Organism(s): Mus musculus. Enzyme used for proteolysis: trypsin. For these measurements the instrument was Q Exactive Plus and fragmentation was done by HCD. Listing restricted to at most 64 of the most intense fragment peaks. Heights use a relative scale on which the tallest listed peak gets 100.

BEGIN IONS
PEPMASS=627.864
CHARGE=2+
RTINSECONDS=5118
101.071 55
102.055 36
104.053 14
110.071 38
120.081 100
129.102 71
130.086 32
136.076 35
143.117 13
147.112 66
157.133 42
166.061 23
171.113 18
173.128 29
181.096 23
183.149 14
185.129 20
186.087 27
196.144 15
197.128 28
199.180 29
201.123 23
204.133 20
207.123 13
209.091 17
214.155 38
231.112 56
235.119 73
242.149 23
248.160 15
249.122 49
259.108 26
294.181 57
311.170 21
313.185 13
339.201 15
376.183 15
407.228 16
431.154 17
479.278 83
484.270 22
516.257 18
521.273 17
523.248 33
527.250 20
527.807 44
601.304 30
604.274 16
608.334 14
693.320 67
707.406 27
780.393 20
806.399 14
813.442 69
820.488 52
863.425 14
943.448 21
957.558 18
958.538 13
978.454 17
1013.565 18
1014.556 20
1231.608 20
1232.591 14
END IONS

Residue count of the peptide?
11 residues in total.

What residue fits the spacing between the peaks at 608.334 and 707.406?
It works out to 99.072, which fits valine (V) (residue mass 99.068).

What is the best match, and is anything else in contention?
LSPHLVNTVFK
Match probability: 0.99
Not ruled out: none

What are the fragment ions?
110.071 (imm. H); 120.081 (imm. F); 129.102 (y(1)-18); 130.086 (y(1)-17); 147.112 (y(1)); 173.128 (a(2)); 201.123 (b(2)); 294.181 (y(2)); 479.278 (y(8)(2+)); 527.807 (y(9)(2+)); 608.334 (y(5)); 707.406 (y(6)); 820.488 (y(7)); 957.558 (y(8))

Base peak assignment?
Assignment for m/z 120.081: imm. F, i.e. the immonium ion of phenylalanine.